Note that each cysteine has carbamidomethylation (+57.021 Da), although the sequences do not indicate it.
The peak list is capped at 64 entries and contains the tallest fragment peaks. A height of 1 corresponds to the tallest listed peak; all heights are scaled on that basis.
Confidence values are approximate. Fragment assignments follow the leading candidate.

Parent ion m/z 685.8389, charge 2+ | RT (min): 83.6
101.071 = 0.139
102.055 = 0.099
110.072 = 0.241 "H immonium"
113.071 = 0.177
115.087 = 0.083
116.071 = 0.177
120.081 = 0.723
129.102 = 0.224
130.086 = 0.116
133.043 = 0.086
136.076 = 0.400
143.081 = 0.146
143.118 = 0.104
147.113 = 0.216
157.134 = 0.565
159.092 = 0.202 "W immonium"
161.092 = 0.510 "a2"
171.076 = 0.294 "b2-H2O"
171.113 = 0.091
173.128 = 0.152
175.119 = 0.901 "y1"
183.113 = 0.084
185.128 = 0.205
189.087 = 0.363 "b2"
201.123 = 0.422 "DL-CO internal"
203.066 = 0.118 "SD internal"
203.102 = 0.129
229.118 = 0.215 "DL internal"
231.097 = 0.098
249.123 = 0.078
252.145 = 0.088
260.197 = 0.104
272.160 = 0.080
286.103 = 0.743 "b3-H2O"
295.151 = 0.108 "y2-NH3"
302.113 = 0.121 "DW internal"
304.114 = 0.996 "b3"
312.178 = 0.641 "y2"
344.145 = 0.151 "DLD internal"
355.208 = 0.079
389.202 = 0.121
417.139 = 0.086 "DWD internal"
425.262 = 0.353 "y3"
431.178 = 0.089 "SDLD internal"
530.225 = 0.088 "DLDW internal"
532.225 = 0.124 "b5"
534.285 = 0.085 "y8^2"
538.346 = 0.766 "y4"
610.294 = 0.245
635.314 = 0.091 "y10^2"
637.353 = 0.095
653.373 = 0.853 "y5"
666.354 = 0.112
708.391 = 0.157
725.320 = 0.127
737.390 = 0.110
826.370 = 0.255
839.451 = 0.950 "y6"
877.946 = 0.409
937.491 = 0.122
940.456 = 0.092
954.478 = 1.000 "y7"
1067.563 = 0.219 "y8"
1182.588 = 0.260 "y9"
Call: TSDLDWDLIHR (very strong, 99%)
Mods: none
Chemical formula: C60H91N17O20
Calculated monoisotopic mass: 1369.6626 Da
Mass error: +0.5 ppm
Intensity explained: 64%
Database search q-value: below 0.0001
Protein match: Peroxisomal multifunctional enzyme type 2 (hsd17b4, A0A8C4I4R0)
Location: 109-119
Protein's organism: Dicentrarchus labrax
Observed mass: 1369.663 Da
Order not fixed by the main ion series: none

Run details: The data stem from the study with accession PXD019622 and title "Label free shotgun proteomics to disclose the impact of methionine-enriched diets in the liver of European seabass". The biological source of the sample is Dicentrarchus labrax. Sample details: material: liver; time: 85 days of feeding. The proteins were cleaved with trypsin. Acquisition was done on Q Exactive.